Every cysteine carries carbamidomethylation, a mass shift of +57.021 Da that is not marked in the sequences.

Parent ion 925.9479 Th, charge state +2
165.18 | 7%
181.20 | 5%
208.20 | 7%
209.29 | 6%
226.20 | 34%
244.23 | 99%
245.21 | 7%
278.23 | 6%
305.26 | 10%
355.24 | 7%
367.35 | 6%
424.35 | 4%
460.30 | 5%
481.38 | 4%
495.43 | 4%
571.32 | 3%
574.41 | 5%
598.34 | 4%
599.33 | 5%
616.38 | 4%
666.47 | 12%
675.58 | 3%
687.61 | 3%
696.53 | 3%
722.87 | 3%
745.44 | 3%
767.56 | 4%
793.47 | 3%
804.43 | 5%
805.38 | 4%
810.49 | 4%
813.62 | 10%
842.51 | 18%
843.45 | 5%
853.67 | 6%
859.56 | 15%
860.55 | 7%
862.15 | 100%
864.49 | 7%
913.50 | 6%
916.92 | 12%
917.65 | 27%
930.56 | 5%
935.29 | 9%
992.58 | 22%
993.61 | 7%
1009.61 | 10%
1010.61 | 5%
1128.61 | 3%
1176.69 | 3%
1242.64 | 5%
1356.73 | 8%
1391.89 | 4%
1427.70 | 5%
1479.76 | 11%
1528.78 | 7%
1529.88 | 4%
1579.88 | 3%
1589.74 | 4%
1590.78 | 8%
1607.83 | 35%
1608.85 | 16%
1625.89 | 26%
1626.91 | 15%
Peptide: KPPTANNSQ(-17.03)APSTNSEPK, 60%; alternatively KPPTANN(-17.03)SQAPSTNSEPK, 5%
Localization is not certain.
Peaks accounted for (top candidate): b2-18 = 208.20; b2 = 226.20; y2 = 244.23; b3-18 = 305.26; y3-18 = 355.24; b4 = 424.35; y4 = 460.30; b5 = 495.43; y5 = 574.41; y7-17 = 745.44; b8-17 = 793.47; b8 = 810.49; y16^2 = 813.62; y8-17 = 842.51; y8-17 iso1 = 843.45; y8 = 859.56; y8 iso1 = 860.55; y17^2 = 862.15; y9-17 = 913.50; prec-18^2 = 916.92; y9 = 930.56; b10 = 992.58; b10 iso1 = 993.61; y11 = 1128.61; b12 = 1176.69; y12 = 1242.64; y13 = 1356.73; y14 = 1427.70; y15 = 1528.78; y15 iso1 = 1529.88; a16 = 1579.88; b16-18 = 1589.74; b16-17 = 1590.78; b16 = 1607.83; b16 iso1 = 1608.85; y16 = 1625.89; y16 iso1 = 1626.91

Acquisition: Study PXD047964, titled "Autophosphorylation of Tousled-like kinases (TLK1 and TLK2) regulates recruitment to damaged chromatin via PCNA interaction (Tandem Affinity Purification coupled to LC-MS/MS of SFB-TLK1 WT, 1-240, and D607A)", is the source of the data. Species of origin: Homo sapiens. Sample conditions: strain: HEK293T; material: cells; treatment: tandem affinity purification with SFB-TLK1 bait; extract: streptavidin and S-protein affinity purified complexes. The digesting enzyme was trypsin. Tandem mass spectra were obtained on Orbitrap Fusion Lumos. Expect fragment mass errors of up to 0.5 m/z.